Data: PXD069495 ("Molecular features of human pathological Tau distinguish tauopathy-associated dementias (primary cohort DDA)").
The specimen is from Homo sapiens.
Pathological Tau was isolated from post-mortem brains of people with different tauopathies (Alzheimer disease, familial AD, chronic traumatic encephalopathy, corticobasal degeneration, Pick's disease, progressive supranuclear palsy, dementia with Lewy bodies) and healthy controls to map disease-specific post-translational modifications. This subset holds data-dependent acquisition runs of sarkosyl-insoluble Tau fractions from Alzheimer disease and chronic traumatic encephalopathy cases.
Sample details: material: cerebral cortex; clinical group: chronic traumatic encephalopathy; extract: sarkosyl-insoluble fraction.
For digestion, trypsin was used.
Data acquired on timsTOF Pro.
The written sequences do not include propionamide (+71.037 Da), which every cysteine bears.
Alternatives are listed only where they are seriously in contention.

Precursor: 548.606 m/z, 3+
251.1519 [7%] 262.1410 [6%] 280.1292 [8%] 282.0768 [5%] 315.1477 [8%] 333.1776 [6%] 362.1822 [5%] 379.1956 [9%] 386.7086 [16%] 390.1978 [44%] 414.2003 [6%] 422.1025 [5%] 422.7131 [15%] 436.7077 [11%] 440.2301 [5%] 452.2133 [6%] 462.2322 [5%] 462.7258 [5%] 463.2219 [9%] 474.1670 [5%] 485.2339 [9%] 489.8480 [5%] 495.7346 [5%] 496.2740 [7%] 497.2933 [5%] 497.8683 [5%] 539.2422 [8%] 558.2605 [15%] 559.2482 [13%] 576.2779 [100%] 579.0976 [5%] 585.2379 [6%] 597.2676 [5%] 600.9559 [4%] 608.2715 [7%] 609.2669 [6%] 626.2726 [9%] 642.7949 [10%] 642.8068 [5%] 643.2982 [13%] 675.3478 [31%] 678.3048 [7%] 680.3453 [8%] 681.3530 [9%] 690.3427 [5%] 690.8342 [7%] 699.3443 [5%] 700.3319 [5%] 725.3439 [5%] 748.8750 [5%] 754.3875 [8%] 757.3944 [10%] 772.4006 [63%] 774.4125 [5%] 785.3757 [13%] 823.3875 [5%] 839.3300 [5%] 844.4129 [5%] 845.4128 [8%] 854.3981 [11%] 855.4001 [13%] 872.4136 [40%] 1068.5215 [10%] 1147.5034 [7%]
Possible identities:
1. FVIHCNSPVWGADK | 99%
PTMs: only the fixed ones
Formula: C75H110N20O20S
Theoretical neutral mass: 1642.7926 Da
Taxon: Homo sapiens
Observed mass: 1642.796 Da
Stretches of unproven order: C5-N6, D13-K14
Interpreted peaks:
576.28: y5
772.40: y7
390.20: y4
872.41: b7
675.35: y6
386.71: y7²⁺
558.26: y5-H2O
559.25: y5-NH3
643.30: y11²⁺ isotope
785.38: b6
854.40: b7-H2O
436.71: b7²⁺
642.79: y11²⁺
1068.52: b9
485.23: b8²⁺
539.24: int(IHCN)
754.39: y7-H2O
280.13: y5-NH3²⁺
315.15: int(WGA)
251.15: int(IH)
690.83: y12-NH3²⁺
1147.50: y10
262.14: y2
333.18: y3
440.23: int(PVWG)
748.88: y13²⁺
699.34: y12²⁺
844.41: a7
690.34: y12-H2O²⁺
497.29: b4